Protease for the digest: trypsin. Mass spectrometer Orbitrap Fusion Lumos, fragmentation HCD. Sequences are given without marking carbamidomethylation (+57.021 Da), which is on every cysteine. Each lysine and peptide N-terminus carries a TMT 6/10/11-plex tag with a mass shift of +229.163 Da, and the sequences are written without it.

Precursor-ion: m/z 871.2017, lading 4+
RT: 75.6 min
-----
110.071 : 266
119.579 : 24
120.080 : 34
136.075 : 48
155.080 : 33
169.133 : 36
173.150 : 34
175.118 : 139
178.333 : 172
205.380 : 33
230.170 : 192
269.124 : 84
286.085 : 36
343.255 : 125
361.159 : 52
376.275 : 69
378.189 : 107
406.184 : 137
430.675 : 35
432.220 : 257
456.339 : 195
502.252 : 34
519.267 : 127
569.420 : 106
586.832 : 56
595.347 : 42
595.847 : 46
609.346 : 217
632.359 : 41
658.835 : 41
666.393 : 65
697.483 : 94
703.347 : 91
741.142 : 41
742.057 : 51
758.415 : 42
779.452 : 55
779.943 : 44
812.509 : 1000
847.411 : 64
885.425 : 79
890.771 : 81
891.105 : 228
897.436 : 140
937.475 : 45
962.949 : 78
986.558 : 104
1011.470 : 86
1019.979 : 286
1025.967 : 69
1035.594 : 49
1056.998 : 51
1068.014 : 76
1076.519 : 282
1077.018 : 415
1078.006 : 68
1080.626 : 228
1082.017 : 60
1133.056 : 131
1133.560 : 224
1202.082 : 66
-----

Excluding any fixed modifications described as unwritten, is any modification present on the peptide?
No, there is none to report.

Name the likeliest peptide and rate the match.
LLLQDPGNHLINMTSSTTLNLSADRDAGER
How sure: 99%
Next best: nothing close

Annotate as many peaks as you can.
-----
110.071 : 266 immonium H
119.579 : 24 ?
120.080 : 34 ?
136.075 : 48 ?
155.080 : 33 int. PG
169.133 : 36 ?
173.150 : 34 ?
175.118 : 139 y1
178.333 : 172 ?
205.380 : 33 ?
230.170 : 192 tag ion
269.124 : 84 int. PGN
286.085 : 36 ?
343.255 : 125 b1
361.159 : 52 ?
376.275 : 69 ?
378.189 : 107 ?
406.184 : 137 int. PGNH
430.675 : 35 ?
432.220 : 257 y4
456.339 : 195 b2
502.252 : 34 ?
519.267 : 127 int. PGNHL
569.420 : 106 b3
586.832 : 56 ?
595.347 : 42 ?
595.847 : 46 ?
609.346 : 217 b9^2
632.359 : 41 ?
658.835 : 41 y12^2
666.393 : 65 ?
697.483 : 94 b4
703.347 : 91 y6
741.142 : 41 ?
742.057 : 51 ?
758.415 : 42 ?
779.452 : 55 b12^2
779.943 : 44 ?
812.509 : 1000 b5
847.411 : 64 ?
885.425 : 79 ?
890.771 : 81 y25^3
891.105 : 228 y25^3 iso1
897.436 : 140 y17^2
937.475 : 45 ?
962.949 : 78 y18^2
986.558 : 104 ?
1011.470 : 86 y19-NH3^2
1019.979 : 286 y19^2
1025.967 : 69 ?
1035.594 : 49 ?
1056.998 : 51 ?
1068.014 : 76 y20-NH3^2
1076.519 : 282 y20^2
1077.018 : 415 y20^2 iso1
1078.006 : 68 ?
1080.626 : 228 b8
1082.017 : 60 ?
1133.056 : 131 y21^2
1133.560 : 224 y21^2 iso1
1202.082 : 66 ?
-----